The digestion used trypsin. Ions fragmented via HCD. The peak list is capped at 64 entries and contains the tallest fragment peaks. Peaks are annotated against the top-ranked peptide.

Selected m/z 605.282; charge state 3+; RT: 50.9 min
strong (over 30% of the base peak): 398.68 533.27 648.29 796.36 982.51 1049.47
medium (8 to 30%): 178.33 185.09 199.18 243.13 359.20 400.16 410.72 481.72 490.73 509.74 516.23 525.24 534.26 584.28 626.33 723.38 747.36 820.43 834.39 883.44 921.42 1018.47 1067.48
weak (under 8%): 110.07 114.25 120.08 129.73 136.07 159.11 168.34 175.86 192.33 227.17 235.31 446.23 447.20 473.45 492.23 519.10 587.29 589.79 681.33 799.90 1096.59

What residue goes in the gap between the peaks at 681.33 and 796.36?
The distance between the peaks is 115.03, which fits the residue mass of aspartate (D), 115.03.

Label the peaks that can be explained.
immonium H at 110.07; immonium F at 120.08; a2+ at 185.09; y3+ at 359.20; b7++ at 398.68; internal HFD at 400.16; y4+ at 446.23; b8++ at 447.20; b9-H2O++ at 481.72; b9++ at 490.73; y10++ at 509.74; y5-NH3+ at 516.23; b10-H2O++ at 525.24; y5+ at 533.27; b5+ at 534.26; y6+ at 648.29; b6+ at 681.33; y7+ at 747.36; b7+ at 796.36; y8+ at 834.39; y9+ at 921.42; y10+ at 1018.47; b10-H2O+ at 1049.47; b10+ at 1067.48

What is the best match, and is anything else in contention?
PDLAHFDPSSVDSSPSR [99%]

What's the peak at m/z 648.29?
That peak, m/z 648.29, is y6+: the last 6 residues (DSSPSR), charge 1+.